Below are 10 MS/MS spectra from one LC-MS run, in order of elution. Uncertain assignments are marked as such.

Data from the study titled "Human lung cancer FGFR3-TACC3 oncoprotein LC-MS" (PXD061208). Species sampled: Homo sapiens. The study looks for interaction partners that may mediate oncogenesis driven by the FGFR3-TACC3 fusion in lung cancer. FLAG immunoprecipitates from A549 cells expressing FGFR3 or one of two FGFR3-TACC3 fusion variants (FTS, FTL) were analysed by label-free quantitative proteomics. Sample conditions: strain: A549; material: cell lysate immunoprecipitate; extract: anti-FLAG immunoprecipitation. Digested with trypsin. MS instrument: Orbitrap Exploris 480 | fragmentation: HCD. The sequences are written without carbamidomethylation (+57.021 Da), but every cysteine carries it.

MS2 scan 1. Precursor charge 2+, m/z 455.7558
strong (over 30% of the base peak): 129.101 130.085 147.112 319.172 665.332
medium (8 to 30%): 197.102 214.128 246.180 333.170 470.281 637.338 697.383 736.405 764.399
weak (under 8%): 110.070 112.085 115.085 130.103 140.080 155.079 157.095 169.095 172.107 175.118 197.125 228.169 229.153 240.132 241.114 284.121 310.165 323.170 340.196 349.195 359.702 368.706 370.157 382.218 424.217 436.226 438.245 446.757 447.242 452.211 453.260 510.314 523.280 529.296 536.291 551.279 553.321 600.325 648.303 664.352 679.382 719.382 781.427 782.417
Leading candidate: GRPAAT(-h2o)EVK, 0.70; or GRPAATE(-h2o)VK, 0.15
Protein's organism: Homo sapiens | Measured neutral mass: 909.497 Da
Peaks accounted for for the leading candidate: 112.085 -> imm(R-NH3); 129.101 -> y1-H2O; 130.085 -> y1-NH3; 130.103 -> y1-H2O iso1; 147.112 -> y1; 155.079 -> internal AT(-h2o); 169.095 -> internal PA; 197.102 -> b2-NH3; 214.128 -> b2; 228.169 -> y2-H2O; 229.153 -> y2-NH3; 240.132 -> internal PAA; 246.180 -> y2; 284.121 -> internal AT(-h2o)E; 323.170 -> internal PAAT(-h2o); 333.170 -> b7++; 349.195 -> y7++; 382.218 -> b4; 436.226 -> b5-NH3; 447.242 -> p-NH3++; 452.211 -> internal PAAT(-h2o)E; 529.296 -> y5; 536.291 -> b6; 551.279 -> internal PAAT(-h2o)EV; 600.325 -> y6; 637.338 -> a7; 648.303 -> b7-NH3; 665.332 -> b7; 697.383 -> y7; 736.405 -> a8; 764.399 -> b8

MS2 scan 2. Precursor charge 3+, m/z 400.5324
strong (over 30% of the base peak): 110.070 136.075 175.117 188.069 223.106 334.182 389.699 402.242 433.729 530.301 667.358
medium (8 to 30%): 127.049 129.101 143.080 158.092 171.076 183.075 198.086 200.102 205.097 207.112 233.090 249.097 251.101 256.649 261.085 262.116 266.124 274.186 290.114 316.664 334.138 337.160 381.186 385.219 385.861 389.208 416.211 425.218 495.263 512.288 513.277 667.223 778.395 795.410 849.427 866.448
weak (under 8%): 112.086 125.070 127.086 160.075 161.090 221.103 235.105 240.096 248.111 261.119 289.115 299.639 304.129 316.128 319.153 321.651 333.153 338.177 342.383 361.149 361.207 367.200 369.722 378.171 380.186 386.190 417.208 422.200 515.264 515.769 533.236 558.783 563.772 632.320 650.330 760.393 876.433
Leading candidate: T(-h2o)SYAQHQQVR, 0.65; or TS(-h2o)YAQHQQVR, 0.20
Protein's organism: Homo sapiens | Measured neutral mass: 1198.575 Da
Peaks accounted for for the leading candidate: 110.070 -> imm(H); 112.086 -> imm(R-NH3); 136.075 -> imm(Y); 143.080 -> a2; 158.092 -> y1-NH3; 171.076 -> b2; 175.117 -> y1; 200.102 -> internal AQ; 207.112 -> internal YA-CO; 223.106 -> internal SY-CO; 233.090 -> internal SY-H2O; 235.105 -> internal YA; 251.101 -> internal SY; 266.124 -> internal QH; 274.186 -> y2; 316.128 -> b3-H2O; 334.138 -> b3; 334.182 -> y5++; 337.160 -> internal AQH; 385.219 -> y3-NH3; 389.699 -> y6-NH3++; 402.242 -> y3; 425.218 -> y7-NH3++; 433.729 -> y7++; 512.288 -> y4-H2O; 513.277 -> y4-NH3; 515.264 -> y8++; 515.769 -> y8++ iso1; 530.301 -> y4; 533.236 -> b5; 558.783 -> y9++; 650.330 -> y5-NH3; 667.358 -> y5; 778.395 -> y6-NH3; 795.410 -> y6; 849.427 -> y7-NH3; 866.448 -> y7

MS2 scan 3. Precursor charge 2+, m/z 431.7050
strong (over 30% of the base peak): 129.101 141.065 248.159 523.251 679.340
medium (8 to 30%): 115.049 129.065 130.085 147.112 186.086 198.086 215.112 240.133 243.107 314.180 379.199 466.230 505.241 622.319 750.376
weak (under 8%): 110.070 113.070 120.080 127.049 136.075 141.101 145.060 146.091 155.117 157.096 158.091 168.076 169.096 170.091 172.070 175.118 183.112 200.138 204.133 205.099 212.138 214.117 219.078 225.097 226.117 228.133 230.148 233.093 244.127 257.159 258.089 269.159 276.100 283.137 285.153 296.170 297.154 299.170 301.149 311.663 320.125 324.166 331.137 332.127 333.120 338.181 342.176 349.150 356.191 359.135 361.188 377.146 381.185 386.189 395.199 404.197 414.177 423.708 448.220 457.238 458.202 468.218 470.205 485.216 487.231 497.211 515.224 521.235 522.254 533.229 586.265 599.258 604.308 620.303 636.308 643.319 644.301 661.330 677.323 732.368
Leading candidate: GGAGVGS(-h2o)M(ox)TK, 0.55; or GGAGVGSM(ox)T(-h2o)K, 0.30
Protein's organism: Homo sapiens | Measured neutral mass: 861.395 Da
Peaks accounted for for the leading candidate: 115.049 -> b2; 129.101 -> y1-H2O; 130.085 -> y1-NH3; 147.112 -> y1; 158.091 -> a3; 168.076 -> b3-H2O; 186.086 -> b3; 214.117 -> internal GVG; 215.112 -> a4; 225.097 -> b4-H2O; 226.117 -> internal VGS(-h2o); 228.133 -> internal AGV; 230.148 -> y2-H2O; 243.107 -> b4; 248.159 -> y2; 283.137 -> internal GVGS(-h2o); 285.153 -> internal GAGV; 314.180 -> a5; 324.166 -> b5-H2O; 342.176 -> b5; 381.185 -> b6-H2O; 457.238 -> y5-CH4SO; 468.218 -> b7; 521.235 -> y5; 620.303 -> y6; 677.323 -> y7

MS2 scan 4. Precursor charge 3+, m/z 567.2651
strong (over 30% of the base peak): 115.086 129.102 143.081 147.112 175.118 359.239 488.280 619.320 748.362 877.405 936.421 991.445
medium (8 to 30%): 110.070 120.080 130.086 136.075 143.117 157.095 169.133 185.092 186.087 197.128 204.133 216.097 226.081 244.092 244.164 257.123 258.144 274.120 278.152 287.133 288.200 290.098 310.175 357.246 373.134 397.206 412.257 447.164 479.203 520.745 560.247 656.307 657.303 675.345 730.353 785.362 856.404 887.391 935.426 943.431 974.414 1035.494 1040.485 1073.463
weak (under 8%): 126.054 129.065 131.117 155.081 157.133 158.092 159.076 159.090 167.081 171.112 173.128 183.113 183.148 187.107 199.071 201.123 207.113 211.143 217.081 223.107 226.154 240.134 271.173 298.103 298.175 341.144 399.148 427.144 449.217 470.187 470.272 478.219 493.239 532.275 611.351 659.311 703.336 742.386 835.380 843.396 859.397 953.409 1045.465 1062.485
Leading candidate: ICTGQVPSAEDEPAPK picked at isotope +1, 0.90
PTMs: only the fixed ones | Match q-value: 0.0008 | Protein's organism: Homo sapiens | Measured neutral mass: 1698.773 Da (M+1 peak) | Order taken from the database: I1-C2, T3-Q5, E10-E12, P13-A14
Peaks accounted for: 129.102 -> y1-H2O; 130.086 -> y1-NH3; 147.112 -> y1; 226.154 -> y2-H2O; 244.164 -> y2; 274.120 -> b2; 298.175 -> y3-NH3; 412.257 -> y4; 520.745 -> y10++; 560.247 -> b5; 659.311 -> b6; 785.362 -> y7; 843.396 -> b8; 856.404 -> y8; 943.431 -> y9; 1040.485 -> y10

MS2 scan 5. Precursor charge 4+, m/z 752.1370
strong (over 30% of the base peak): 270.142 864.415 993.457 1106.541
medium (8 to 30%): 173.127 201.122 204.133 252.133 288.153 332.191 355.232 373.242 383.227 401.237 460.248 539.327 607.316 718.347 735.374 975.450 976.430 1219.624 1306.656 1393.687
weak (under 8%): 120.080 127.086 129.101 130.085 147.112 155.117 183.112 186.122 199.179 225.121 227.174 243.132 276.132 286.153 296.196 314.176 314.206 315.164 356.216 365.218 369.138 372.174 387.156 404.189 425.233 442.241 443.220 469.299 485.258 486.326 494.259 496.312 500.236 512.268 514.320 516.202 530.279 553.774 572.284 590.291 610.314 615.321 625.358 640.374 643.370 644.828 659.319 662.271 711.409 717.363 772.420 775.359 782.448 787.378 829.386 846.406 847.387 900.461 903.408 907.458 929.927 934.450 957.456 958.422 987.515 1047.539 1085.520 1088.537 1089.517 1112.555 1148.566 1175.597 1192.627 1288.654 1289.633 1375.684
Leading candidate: VSAGR(me2)GSISSGLEFVSHNPPSEAATPPVAR, 0.30; or other, 0.70
Measured neutral mass: 3004.519 Da
Peaks accounted for: 120.080 -> imm(F); 315.164 -> b4; 485.258 -> b11-H2O++; 494.259 -> b11++; 539.327 -> y5; 615.321 -> b13++; 640.374 -> y6; 644.828 -> y13-H2O++; 711.409 -> y7; 782.448 -> y8; 907.458 -> b18++; 987.515 -> b11; 1112.555 -> b22++; 1175.597 -> y12-NH3; 1192.627 -> y12; 1288.654 -> y13-H2O; 1289.633 -> y13-NH3; 1306.656 -> y13

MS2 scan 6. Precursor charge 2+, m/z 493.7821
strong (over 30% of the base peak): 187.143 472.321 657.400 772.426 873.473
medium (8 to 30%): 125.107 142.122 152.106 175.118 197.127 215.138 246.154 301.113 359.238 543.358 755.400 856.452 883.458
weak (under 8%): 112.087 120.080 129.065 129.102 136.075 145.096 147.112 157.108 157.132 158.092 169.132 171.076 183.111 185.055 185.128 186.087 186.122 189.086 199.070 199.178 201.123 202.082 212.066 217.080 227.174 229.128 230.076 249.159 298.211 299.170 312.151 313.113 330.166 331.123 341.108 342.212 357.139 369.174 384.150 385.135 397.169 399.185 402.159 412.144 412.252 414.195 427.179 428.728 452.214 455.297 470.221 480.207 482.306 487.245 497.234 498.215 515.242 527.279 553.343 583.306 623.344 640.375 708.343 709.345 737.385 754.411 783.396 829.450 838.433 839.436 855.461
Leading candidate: LTDNALIAR, 0.99
PTMs: none | Precursor mass error: -6.1 ppm | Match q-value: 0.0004 | Protein's organism: Homo sapiens | Measured neutral mass: 985.550 Da | Order taken from the database: none
Peaks accounted for: 112.087 -> imm(R-NH3); 157.108 -> y1-H2O; 157.132 -> internal AL-CO; 158.092 -> y1-NH3; 175.118 -> y1; 185.128 -> internal AL; 186.087 -> internal NA; 187.143 -> a2; 189.086 -> internal TD-CO; 197.127 -> b2-H2O; 199.070 -> internal TD-H2O; 199.178 -> internal LI-CO; 202.082 -> internal DN-CO; 215.138 -> b2; 217.080 -> internal TD; 227.174 -> internal LI; 229.128 -> y2-NH3; 230.076 -> internal DN; 246.154 -> y2; 298.211 -> internal ALI; 299.170 -> internal NAL; 301.113 -> internal DNA; 312.151 -> b3-H2O; 313.113 -> internal TDN-H2O; 330.166 -> b3; 331.123 -> internal TDN; 342.212 -> y3-NH3; 359.238 -> y3; 402.159 -> internal TDNA; 412.252 -> internal NALI; 414.195 -> internal DNAL; 427.179 -> b4-NH3; 428.728 -> y8-NH3++; 455.297 -> y4-NH3; 472.321 -> y4; 487.245 -> a5; 497.234 -> b5-H2O; 498.215 -> b5-NH3; 515.242 -> b5; 543.358 -> y5; 640.375 -> y6-NH3; 657.400 -> y6; 754.411 -> y7-H2O; 755.400 -> y7-NH3; 772.426 -> y7; 855.461 -> y8-H2O; 856.452 -> y8-NH3; 873.473 -> y8

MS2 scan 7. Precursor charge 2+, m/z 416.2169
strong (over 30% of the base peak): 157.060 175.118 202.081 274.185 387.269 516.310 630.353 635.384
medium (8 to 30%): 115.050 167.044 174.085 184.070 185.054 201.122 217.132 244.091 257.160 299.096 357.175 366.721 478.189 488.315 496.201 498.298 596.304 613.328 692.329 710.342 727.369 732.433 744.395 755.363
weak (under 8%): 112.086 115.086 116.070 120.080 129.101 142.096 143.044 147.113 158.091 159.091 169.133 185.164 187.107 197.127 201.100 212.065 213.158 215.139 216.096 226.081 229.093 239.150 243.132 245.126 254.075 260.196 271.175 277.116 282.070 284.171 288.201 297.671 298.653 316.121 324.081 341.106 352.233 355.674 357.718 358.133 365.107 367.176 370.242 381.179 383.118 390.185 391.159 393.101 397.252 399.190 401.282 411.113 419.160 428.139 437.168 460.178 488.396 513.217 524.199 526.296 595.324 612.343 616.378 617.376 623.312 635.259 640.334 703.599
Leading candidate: SNNELVR, 0.99
PTMs: none | Precursor mass error: -6.5 ppm | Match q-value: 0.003 | Protein's organism: Homo sapiens | Measured neutral mass: 830.419 Da | Order taken from the database: none
Peaks accounted for: 112.086 -> imm(R-NH3); 158.091 -> y1-NH3; 174.085 -> a2; 175.118 -> y1; 184.070 -> b2-H2O; 185.054 -> b2-NH3; 185.164 -> internal LV-CO; 202.081 -> b2; 213.158 -> internal LV; 215.139 -> internal EL-CO; 216.096 -> internal NE-CO; 226.081 -> internal NE-H2O; 229.093 -> internal NN; 243.132 -> internal EL; 244.091 -> internal NE; 257.160 -> y2-NH3; 274.185 -> y2; 299.096 -> b3-NH3; 316.121 -> b3; 357.175 -> internal NEL; 358.133 -> internal NNE; 370.242 -> y3-NH3; 387.269 -> y3; 428.139 -> b4-NH3; 498.298 -> y4-H2O; 516.310 -> y4; 612.343 -> y5-H2O; 613.328 -> y5-NH3; 630.353 -> y5; 727.369 -> y6-NH3; 744.395 -> y6

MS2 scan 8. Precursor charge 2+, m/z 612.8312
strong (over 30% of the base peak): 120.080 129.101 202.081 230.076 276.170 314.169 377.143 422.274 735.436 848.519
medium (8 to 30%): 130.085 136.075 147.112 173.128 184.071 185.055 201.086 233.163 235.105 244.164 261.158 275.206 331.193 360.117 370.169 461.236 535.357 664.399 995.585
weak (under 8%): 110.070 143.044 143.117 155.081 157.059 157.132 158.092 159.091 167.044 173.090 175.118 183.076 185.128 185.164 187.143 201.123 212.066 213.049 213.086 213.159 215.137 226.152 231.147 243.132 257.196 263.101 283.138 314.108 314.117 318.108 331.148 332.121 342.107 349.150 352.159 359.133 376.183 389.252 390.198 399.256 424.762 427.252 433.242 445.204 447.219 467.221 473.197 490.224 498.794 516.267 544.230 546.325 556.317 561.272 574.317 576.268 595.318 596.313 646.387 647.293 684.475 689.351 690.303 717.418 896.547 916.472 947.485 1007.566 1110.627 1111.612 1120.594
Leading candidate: NDFLAEIFKK, 0.99
PTMs: none | Precursor mass error: -5.9 ppm | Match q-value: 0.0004 | Protein's organism: Homo sapiens | Measured neutral mass: 1223.648 Da | Order taken from the database: N1-D2
Peaks accounted for: 120.080 -> imm(F); 129.101 -> y1-H2O; 130.085 -> y1-NH3; 147.112 -> y1; 157.132 -> internal LA-CO; 173.090 -> internal AE-CO; 183.076 -> internal AE-H2O; 185.128 -> internal LA; 201.086 -> internal AE; 202.081 -> a2; 212.066 -> b2-H2O; 213.049 -> b2-NH3; 215.137 -> internal EI-CO; 230.076 -> b2; 233.163 -> internal FL-CO; 235.105 -> internal DF-CO; 243.132 -> internal EI; 257.196 -> y2-H2O; 261.158 -> internal FL; 263.101 -> internal DF; 275.206 -> y2; 276.170 -> internal FK; 314.169 -> internal LAE; 349.150 -> a3; 359.133 -> b3-H2O; 360.117 -> b3-NH3; 376.183 -> internal DFL; 377.143 -> b3; 389.252 -> internal IFK; 390.198 -> internal EIF; 422.274 -> y3; 424.762 -> y7++; 427.252 -> internal LAEI; 447.219 -> internal DFLA; 461.236 -> internal FLAE; 473.197 -> b4-NH3; 490.224 -> b4; 535.357 -> y4; 646.387 -> y5-H2O; 664.399 -> y5; 690.303 -> b6; 717.418 -> y6-H2O; 735.436 -> y6; 848.519 -> y7; 995.585 -> y8

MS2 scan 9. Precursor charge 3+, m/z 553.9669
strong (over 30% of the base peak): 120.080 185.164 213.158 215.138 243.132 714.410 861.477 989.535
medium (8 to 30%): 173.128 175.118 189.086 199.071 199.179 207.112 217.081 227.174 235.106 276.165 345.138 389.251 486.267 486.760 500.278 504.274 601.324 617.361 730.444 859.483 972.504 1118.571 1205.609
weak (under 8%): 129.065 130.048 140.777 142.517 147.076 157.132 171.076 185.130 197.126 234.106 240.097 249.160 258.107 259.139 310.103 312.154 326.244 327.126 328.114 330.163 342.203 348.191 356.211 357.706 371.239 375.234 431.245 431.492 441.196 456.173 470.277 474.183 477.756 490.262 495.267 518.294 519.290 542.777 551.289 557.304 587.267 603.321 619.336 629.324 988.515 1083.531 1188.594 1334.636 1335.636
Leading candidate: no confident match
Measured neutral mass: 1658.879 Da

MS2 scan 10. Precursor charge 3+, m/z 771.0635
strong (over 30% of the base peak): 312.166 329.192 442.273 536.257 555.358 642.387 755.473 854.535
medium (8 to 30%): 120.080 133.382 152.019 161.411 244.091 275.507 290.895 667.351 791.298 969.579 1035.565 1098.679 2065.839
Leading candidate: EPVPM(ox)LPASLCQ(deam)DVLSLLPGR picked at isotope +2, 0.80; or EPVPM(ox)LPASLCQDVLSLLPGR picked at isotope +3, 0.05; or other, 0.15
Protein's organism: Homo sapiens | Measured neutral mass: 2310.169 Da (M+2 peak)
Peaks accounted for for the leading candidate: 312.166 -> y3-NH3; 329.192 -> y3; 442.273 -> y4; 555.358 -> y5; 642.387 -> y6; 755.473 -> y7; 854.535 -> y8; 969.579 -> y9